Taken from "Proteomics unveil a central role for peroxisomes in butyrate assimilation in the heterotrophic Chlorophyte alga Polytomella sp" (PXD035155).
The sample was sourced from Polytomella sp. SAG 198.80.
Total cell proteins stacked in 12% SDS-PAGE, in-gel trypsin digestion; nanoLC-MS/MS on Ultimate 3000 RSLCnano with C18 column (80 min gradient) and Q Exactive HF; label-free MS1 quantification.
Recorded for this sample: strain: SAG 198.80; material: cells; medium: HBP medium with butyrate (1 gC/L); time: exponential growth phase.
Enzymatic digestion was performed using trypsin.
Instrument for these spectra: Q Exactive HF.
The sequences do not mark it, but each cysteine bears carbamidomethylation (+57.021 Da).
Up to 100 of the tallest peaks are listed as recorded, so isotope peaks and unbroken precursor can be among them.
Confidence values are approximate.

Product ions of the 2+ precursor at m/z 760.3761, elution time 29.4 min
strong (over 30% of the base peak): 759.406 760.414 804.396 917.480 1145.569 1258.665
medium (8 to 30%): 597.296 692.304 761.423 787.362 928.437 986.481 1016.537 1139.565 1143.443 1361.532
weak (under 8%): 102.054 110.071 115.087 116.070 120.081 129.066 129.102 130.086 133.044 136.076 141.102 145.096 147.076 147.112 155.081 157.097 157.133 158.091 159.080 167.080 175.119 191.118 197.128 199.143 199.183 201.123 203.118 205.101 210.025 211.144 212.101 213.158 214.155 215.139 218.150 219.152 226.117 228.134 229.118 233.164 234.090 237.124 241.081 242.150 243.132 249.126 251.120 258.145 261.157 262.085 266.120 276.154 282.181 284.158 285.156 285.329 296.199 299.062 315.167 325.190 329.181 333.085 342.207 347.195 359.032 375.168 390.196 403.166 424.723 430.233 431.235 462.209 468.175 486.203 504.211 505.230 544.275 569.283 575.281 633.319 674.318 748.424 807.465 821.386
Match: TCLEVLPNYSPAR
Assignment confidence: 90%
Modified residues: only the fixed ones; Formula: C66H106N18O21S; Precursor error: -8.2 ppm; Explained intensity: 38%; Cleavages seen: 7 of 12; Source protein: Solanesyl diphosphate synthase (PPAR00522_LOCUS5736, A0A7S0YGP5); Position in protein: 411-423; Neutral mass: 1518.738 Da; Stretches of unproven order: T1-C2, P7-Y9, S10-A12
Peaks accounted for: 175.119 is y1 +R; 430.233 is y4 +SPA; 804.396 is y7 +PNY; 917.480 is y8 +L; 1016.537 is y9 +V; 1258.665 is y11 +LE; 262.085 is b2 +TC; 375.168 is b3 +L; 504.211 is b4 +E; 158.091 is y1-NH3; 787.362 is y7-NH3; 486.203 is b4-H2O; 234.090 is a2; 201.123 is int. EV-CO; 211.144 is int. LP; 212.101 is int. PN; 213.158 is int. VL; 215.139 is int. LE-CO; 229.118 is int. EV; 243.132 is int. LE; 403.166 is int. CLE; 102.054 is Imm-E; 133.044 is Imm-C(cam); 136.076 is Imm-Y; 431.235 is y4 M+1